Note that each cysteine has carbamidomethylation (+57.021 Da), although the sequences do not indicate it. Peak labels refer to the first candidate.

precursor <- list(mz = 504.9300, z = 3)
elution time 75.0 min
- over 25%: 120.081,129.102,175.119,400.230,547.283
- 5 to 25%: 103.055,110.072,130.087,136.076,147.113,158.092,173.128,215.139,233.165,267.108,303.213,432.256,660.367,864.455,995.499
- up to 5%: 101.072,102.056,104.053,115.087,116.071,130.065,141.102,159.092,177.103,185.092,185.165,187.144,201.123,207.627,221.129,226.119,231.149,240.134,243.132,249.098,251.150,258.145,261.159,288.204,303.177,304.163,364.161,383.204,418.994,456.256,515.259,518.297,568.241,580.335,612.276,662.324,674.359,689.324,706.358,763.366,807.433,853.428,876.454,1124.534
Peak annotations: 175.119 -> y1 | 303.213 -> y2 | 432.256 -> y3 | 547.283 -> y4 | 660.367 -> y5 | 807.433 -> y6 | 864.455 -> y7 | 995.499 -> y8 | 1124.534 -> y9 | 518.297 -> b4 | 706.358 -> b6 | 853.428 -> b7 | 158.092 -> y1-NH3 | 207.627 -> y3-H2O 2+ | 215.139 -> int IE-CO | 233.165 -> int FI-CO | 240.134 -> int EK-H2O | 243.132 -> int IE | 258.145 -> int EK | 261.159 -> int FI | 102.056 -> immonium E | 104.053 -> immonium M | 120.081 -> immonium F
Likeliest peptide: KFIEMGFIDEKR (0.90)
Mods: none
Monoisotopic mass: 1511.7806 Da
Mass error: -8.2 ppm
Explained intensity: 52%
Protein match: Prolyl endopeptidase FAP (FAP, Q12884)
Protein positions: 606-617
Neutral mass: 1511.768 Da

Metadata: Derived from Homo sapiens. Sample conditions: material: primary fibroblasts; treatment: interleukin 1-beta; extract: cytoplasmic fraction; method: Q Exactive, data-dependent, label-free. The peptides come from proteins digested with trypsin. Fragmented using HCD.